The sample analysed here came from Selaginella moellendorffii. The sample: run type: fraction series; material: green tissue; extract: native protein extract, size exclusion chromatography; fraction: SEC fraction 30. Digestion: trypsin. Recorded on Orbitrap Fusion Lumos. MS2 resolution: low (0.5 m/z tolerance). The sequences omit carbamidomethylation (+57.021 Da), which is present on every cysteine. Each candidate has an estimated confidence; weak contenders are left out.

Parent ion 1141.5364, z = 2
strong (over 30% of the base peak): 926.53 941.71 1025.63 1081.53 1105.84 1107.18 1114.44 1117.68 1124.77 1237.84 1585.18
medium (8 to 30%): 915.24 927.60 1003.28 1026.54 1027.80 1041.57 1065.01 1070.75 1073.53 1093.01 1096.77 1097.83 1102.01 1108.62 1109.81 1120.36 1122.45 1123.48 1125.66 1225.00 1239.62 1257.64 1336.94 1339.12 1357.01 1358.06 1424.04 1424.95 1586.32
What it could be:
1) GPCAESGSLSVLVVGYGSENGDK 0.90
Mods: only the fixed ones; Monoisotopic mass: 2281.0532 Da; Mass error: +2.2 ppm; Cleavages seen: 6 of 22; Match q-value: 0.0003; Order not shown by the fragments: G1-L9, G15-K23
Fragment annotation: y9+ at 926.53, y11+ at 1124.77, y10+ at 1025.63, y12+ at 1237.84, y14+ at 1424.04, y14+ iso1 at 1424.95, y9+ iso1 at 927.60, b13+ at 1257.64, b14+ at 1357.01, y13+ at 1336.94, y10+ iso1 at 1026.54, y11+ iso1 at 1125.66